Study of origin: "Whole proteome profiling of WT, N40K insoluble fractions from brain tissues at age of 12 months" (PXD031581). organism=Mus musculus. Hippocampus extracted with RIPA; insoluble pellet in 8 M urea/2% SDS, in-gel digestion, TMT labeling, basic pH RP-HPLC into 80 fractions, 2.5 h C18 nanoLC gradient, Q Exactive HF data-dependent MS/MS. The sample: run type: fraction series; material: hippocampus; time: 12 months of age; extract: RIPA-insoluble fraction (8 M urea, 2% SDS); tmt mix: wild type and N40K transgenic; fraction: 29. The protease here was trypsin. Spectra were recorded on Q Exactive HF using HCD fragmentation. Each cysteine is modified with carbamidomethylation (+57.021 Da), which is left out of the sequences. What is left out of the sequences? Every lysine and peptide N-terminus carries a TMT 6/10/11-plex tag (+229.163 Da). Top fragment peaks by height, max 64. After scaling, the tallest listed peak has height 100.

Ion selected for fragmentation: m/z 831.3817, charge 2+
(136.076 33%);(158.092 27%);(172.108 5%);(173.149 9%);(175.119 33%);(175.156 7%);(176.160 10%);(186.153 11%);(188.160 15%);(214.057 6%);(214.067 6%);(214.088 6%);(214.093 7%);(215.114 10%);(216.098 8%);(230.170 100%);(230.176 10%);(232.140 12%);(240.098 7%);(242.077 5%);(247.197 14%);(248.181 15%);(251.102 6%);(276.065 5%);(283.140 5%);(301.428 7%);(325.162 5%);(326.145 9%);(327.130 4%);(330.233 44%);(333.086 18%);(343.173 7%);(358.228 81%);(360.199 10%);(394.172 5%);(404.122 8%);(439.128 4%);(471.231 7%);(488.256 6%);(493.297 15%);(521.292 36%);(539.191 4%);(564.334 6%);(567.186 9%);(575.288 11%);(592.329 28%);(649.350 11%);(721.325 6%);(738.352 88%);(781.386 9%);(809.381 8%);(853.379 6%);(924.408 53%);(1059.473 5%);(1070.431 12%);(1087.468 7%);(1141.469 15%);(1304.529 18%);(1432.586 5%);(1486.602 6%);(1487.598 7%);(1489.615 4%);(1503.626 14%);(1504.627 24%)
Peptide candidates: {"QYAGCDYSQQGR": "very strong, 99%"}
Theoretical neutral mass: 1660.7467 Da; Mass error: +1.3 ppm; Intensity explained: 76%; Bonds covered: 11 of 11; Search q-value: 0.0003; Species: Mus musculus; Precursor neutral mass: 1660.749 Da
Fragment assignments:
| m/z | ion |
|---|---|
| 136.076 | imm Y |
| 158.092 | y1-NH3 |
| 175.119 | y1 |
| 215.114 | y2-NH3 |
| 216.098 | int SQ |
| 230.170 | cleaved tag |
| 232.140 | y2 |
| 251.102 | int YS |
| 276.065 | int CD |
| 330.233 | a1 |
| 333.086 | int GCD |
| 343.173 | y3-NH3 |
| 358.228 | b1 |
| 360.199 | y3 |
| 404.122 | int AGCD |
| 439.128 | int CDY |
| 471.231 | y4-NH3 |
| 488.256 | y4 |
| 493.297 | a2 |
| 521.292 | b2 |
| 564.334 | a3 |
| 575.288 | y5 |
| 592.329 | b3 |
| 649.350 | b4 |
| 721.325 | y6-NH3 |
| 738.352 | y6 |
| 781.386 | a5 |
| 809.381 | b5 |
| 853.379 | y7 |
| 924.408 | b6 |
| 1059.473 | a7 |
| 1070.431 | y9 |
| 1087.468 | b7 |
| 1141.469 | y10 |
| 1304.529 | y11 |